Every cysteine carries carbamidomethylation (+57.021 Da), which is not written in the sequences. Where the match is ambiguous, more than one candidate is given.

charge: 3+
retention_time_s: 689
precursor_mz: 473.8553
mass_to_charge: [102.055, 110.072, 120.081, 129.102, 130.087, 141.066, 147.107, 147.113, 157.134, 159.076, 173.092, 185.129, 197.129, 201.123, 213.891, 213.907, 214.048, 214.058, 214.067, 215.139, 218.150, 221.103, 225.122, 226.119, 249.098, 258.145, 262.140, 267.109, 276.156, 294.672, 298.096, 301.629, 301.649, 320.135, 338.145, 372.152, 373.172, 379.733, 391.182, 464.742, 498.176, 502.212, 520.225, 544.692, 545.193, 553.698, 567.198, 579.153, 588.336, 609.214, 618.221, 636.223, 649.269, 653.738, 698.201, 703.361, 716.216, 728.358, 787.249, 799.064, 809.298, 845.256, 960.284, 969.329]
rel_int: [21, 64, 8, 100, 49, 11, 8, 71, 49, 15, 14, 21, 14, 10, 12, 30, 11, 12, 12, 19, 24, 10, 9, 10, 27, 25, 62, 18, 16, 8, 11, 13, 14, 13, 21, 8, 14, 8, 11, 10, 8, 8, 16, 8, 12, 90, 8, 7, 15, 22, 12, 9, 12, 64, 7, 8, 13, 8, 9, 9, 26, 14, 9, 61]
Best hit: LAEHCCEEEDK (99%)
Modified residues: only the fixed ones | Monoisotopic mass: 1418.5442 Da | Precursor error: -0.1 ppm | Intensity explained: 67% | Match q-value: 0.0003
Ion assignments:
129.102  y_1-H2O
553.698  y_8²⁺
147.113  y_1
110.072  immonium H
653.738  y_10²⁺
262.140  y_2
969.329  y_7
157.134  a_2
130.087  y_1-NH3
249.098  internal EH-H2O
809.298  y_6
609.214  y_9-H2O²⁺
338.145  internal AEH
102.055  immonium E
185.129  b_2
267.109  internal EH
520.225  y_4
373.172  y_3-H2O
320.135  internal AEH-H2O
649.269  y_5
618.221  y_9²⁺
391.182  y_3
298.096  internal HC
226.119  b_4²⁺
544.692  y_8-H2O²⁺
498.176  internal AEHC
502.212  y_4-H2O
579.153  internal CCEE

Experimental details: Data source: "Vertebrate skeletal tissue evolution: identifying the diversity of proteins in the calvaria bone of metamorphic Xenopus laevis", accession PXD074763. The sample was obtained from Xenopus laevis. Conditions of this sample: material: calvaria bone (frontoparietal); time: stage NF60 (metamorphic tadpole). Proteins were cut into peptides with trypsin. The fragmentation method was HCD, and the measurements were made on Q Exactive HF-X.